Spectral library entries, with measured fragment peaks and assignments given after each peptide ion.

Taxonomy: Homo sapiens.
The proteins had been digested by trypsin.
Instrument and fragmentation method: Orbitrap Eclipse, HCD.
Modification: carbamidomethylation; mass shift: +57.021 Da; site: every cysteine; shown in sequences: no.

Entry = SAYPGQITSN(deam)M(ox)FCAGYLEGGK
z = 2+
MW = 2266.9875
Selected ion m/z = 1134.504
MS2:
    [283.139 100] int(PGQ)
    [973.941 87] y18^2
    [136.075 78] imm(Y)
    [261.155 56] y3
    [1551.667 52] y14
    [390.197 43] y4
    [503.282 36] y5
    [723.367 36] y7
    [1487.661 35]
    [396.223 33] int(PGQI)
    [941.938 31] y18-CH4SO^2
    [954.434 28] y9
    [1450.605 22] y13
    [1102.503 22] parent-CH4SO^2
    [1386.598 22] y13-CH4SO
    [794.410 21] y8
    [1550.658 21]
    [1486.649 20]
    [368.230 19]
    [1363.581 19] y12
    [1664.746 19] y15
    [965.431 17] y18-NH3^2
    [186.087 16] int(GQ)
    [1136.528 16]
    [1101.502 16] y10
    [1449.632 15]
    [1600.750 14]
    [229.014 14]
    [172.108 14]
    [129.102 14] y1-H2O
    [1362.582 13]
    [666.344 12] y6
    [604.272 12] b6
    [823.468 12]
    [372.187 12] y4-H2O
    [147.113 12] y1
    [1023.471 12] y19-CH4SO^2
    [956.435 11]
    [229.046 11]
    [1055.471 11] y19^2
    [204.134 11] y2
    [322.138 11] b3
    [933.440 10]
    [717.355 10] b7
    [255.145 10]
    [1250.549 10]
    [1248.549 9] y11
    [964.937 9] y18-H2O^2
    [973.466 9]
    [1882.881 9]
    [130.086 9] y1-NH3
    [497.269 8] int(PGQIT)
    [1034.560 8]
    [1185.538 8]
    [1601.777 8]
    [1946.920 8]
    [1298.572 8]
    [1686.723 7]
    [531.294 7]
    [941.420 7]
    [587.250 6] b6-NH3
    [915.899 6]
    [1516.668 6]
    [1558.679 6]
    [479.261 6]
    [1385.632 6]
    [1599.771 6]
    [1849.815 6] y17
    [932.953 6]
    [1947.836 6]
    [584.303 6] int(PGQITS)
    [796.418 5]
    [155.082 5] int(PG)
    [699.348 5] b7-H2O
    [335.171 5]
    [175.119 5]
    [419.200 5] b4
    [159.075 5] b2
    [384.587 5]
    [277.118 5]
    [689.350 4]
    [120.080 4] imm(F)
    [136.691 4]
//
Confidence: 90%

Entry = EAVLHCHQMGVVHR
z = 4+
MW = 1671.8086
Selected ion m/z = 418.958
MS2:
    [157.133 100]
    [567.334 75] y5
    [175.119 70] y1
    [833.405 68]
    [312.177 66] y2
    [237.134 64]
    [129.102 57]
    [411.245 55] y3
    [592.265 48]
    [485.738 48]
    [479.218 43] b8-H2O^2
    [262.151 38]
    [573.251 38] b10-H2O^2
    [505.234 37]
    [143.118 35]
    [166.061 34]
    [317.705 31]
    [414.707 27] parent-NH3^4
    [705.351 26]
    [185.128 24]
    [415.194 24] b7-H2O^2
    [698.371 24] y6
    [420.865 24] y10^3
    [298.097 23]
    [401.193 23]
    [816.386 23]
    [391.193 23]
    [630.789 21] y10^2
    [365.194 21]
    [535.275 21]
    [155.081 19]
    [543.762 19]
    [185.164 18]
    [562.267 18] y9^2
    [229.043 17]
    [549.310 17]
    [423.706 17]
    [465.222 16]
    [468.221 16]
    [183.075 16] b2-H2O
    [209.140 15]
    [414.453 15] parent-H2O^4
    [523.264 15]
    [487.224 14]
    [526.762 14]
    [408.709 13]
    [220.109 13]
    [147.113 13]
    [466.723 13]
    [410.235 13]
    [136.076 13]
    [120.081 13]
    [459.227 12]
    [206.125 12] y3^2
    [350.217 12] int(VLH)
    [173.129 12]
    [266.124 11]
    [338.653 11]
    [413.716 11] y7^2
    [355.207 11]
    [282.110 11]
    [251.148 11]
    [405.205 10] y7-NH3^2
    [173.093 10] a2
    [544.733 10] b9-H2O^2
    [826.445 10] y7
    [670.323 10]
    [408.202 10]
    [488.215 10]
    [622.286 9] y10-NH3^2
    [156.593 9] y2^2
    [815.409 9]
    [368.721 9]
    [184.109 9]
    [387.189 8]
    [171.112 8]
    [699.365 8]
    [386.719 8]
    [194.156 8]
//
Confidence: 99%